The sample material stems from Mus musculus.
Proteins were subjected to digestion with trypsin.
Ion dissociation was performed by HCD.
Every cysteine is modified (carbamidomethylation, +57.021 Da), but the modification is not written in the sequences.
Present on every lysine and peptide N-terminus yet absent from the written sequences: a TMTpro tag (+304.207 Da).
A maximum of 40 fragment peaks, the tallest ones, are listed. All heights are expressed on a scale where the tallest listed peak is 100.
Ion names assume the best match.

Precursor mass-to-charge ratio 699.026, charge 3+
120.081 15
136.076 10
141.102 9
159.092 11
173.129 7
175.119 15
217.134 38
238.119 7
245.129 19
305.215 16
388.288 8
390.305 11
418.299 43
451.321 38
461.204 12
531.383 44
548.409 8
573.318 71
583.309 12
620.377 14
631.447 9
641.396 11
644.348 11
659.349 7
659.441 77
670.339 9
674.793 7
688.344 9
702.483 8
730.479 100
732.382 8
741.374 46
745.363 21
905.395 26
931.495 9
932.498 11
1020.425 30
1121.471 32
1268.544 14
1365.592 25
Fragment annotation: y1 = 175.119, y5 = 573.318, y6 = 688.344, y7 = 745.363, y8 = 905.395, y9 = 1020.425, y10 = 1121.471, y11 = 1268.544, y12 = 1365.592, b1 = 418.299, b2 = 531.383, b3 = 659.441, b4 = 730.479, y6-H2O = 670.339, y12-NH3²⁺ = 674.793, a1 = 390.305, a3 = 631.447, a4 = 702.483, int(PF-CO) = 217.134, int(PF) = 245.129, int(PFTD) = 461.204, imm. F = 120.081, intact tag = 305.215
Match: LLQAPFTDCGDGPMLR (confidence 0.99)
Mods: only the fixed ones
Monoisotopic mass: 2094.0563 Da
Explained intensity: 74%
Bonds covered: 12 of 15
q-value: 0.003
Protein match: Inositol 1,4,5-trisphosphate-gated calcium channel ITPR1 (Itpr1, P11881)
Residues: 522-537
Taxon: Mus musculus
Measured neutral mass: 2094.056 Da
Order not shown by the fragments: G12-L15